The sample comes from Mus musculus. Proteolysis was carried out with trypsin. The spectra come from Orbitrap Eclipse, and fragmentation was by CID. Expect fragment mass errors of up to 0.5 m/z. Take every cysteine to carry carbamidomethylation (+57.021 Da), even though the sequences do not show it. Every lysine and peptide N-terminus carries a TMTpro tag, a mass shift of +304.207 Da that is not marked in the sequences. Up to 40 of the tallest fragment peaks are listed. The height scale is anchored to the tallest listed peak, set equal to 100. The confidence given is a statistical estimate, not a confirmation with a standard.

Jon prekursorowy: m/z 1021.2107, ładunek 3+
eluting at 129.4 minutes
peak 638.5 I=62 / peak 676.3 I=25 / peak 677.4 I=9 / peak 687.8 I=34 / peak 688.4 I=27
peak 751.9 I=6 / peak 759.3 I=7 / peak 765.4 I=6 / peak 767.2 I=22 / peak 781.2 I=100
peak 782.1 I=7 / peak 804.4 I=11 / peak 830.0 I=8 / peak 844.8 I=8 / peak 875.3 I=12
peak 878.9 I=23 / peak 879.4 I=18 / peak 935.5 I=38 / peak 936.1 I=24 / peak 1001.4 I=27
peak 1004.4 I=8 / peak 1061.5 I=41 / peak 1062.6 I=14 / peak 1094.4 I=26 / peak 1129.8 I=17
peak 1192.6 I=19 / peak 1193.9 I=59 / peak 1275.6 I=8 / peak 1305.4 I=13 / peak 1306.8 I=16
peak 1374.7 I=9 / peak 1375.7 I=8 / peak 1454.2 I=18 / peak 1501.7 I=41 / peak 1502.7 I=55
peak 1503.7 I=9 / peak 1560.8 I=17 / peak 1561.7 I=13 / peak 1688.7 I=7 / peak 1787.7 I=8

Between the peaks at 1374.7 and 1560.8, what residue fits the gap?
The distance between the peaks is 186.1, which fits the residue mass of tryptophan (W), 186.1.

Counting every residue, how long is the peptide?
Its length is 21 residues.

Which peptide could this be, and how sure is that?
{"KEFFDVWPVLMGEAQPYSGPR": 0.99}

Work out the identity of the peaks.
b5 2+ = 638.5, y6 = 676.3, y6 M+1 = 677.4, b6 2+ = 687.8, b7 2+ = 781.2, y7 = 804.4, y15 2+ = 844.8, y8 = 875.3, b9 2+ = 878.9, b10 2+ = 935.5, b11 2+ = 1001.4, y9 = 1004.4, y10 = 1061.5, y10 M+1 = 1062.6, b13 2+ = 1094.4, b14 2+ = 1129.8, y11 = 1192.6, b15 2+ = 1193.9, b5 = 1275.6, y12 = 1305.4, b6 = 1374.7, b6 M+1 = 1375.7, y14 = 1501.7, b7 = 1560.8, b7 M+1 = 1561.7

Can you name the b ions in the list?
b5, b6, b7, b9, b10, b11, b13, b14 and b15.

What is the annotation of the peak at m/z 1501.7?
The peak at m/z 1501.7 is assigned to y14, which represents the last 14 residues (PVLMGEAQPYSGPR), charge 1+.

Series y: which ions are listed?
y6, y7, y8, y9, y10, y11, y12, y14 and y15.